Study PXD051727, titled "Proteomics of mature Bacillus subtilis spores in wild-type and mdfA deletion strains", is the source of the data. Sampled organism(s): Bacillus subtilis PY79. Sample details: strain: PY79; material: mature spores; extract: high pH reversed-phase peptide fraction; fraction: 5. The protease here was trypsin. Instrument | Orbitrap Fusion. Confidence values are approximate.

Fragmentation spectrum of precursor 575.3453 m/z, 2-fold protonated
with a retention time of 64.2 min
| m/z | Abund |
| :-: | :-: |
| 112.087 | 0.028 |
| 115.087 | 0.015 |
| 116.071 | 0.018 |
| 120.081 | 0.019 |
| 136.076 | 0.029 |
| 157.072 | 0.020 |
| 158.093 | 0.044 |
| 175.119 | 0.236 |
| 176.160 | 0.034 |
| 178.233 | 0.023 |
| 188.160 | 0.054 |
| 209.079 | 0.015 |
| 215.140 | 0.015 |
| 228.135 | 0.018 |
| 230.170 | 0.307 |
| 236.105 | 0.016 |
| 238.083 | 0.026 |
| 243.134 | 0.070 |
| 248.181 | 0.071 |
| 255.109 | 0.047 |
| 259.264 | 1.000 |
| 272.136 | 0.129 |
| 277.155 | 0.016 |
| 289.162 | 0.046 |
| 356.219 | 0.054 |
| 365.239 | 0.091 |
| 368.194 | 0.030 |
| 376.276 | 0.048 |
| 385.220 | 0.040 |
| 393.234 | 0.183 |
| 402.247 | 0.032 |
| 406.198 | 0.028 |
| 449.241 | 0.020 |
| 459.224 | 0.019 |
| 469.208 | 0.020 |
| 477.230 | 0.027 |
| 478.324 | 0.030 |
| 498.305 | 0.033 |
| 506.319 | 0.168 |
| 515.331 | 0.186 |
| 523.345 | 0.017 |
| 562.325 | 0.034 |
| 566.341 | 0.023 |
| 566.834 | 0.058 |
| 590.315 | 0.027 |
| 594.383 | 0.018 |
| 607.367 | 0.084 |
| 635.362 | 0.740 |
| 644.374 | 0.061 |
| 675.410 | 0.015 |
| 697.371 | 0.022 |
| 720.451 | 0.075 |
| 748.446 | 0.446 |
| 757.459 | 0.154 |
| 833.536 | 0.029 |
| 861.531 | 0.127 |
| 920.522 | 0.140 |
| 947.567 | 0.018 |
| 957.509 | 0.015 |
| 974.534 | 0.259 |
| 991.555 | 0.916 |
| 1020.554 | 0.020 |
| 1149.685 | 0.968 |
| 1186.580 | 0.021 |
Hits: {"(+229.16)-YLELLNR": 0.99}
PTMs: a TMT 6/10/11-plex tag on the N-terminus
Chemical formula: C50[13C]4H89N12[15N]O14
Precursor error: +0.3 ppm
Intensity explained: 58%
Bond coverage: 6 of 6
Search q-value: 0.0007
Explained peaks:
immonium R-NH3: 112.09
immonium Y: 136.08
y1-NH3: 158.09
y1: 175.12
tag ion: 230.17
y2-NH3: 272.14
y2: 289.16
int LEL: 356.22
a1: 365.24
y3-NH3: 385.22
b1: 393.23
y3: 402.25
a2: 478.32
y4-NH3: 498.31
b2: 506.32
y4: 515.33
precursor-H2O^2+: 566.34
precursor-NH3^2+: 566.83
a3: 607.37
b3: 635.36
y5: 644.37
a4: 720.45
b4: 748.45
y6: 757.46
a5: 833.54
b5: 861.53
precursor: 1149.69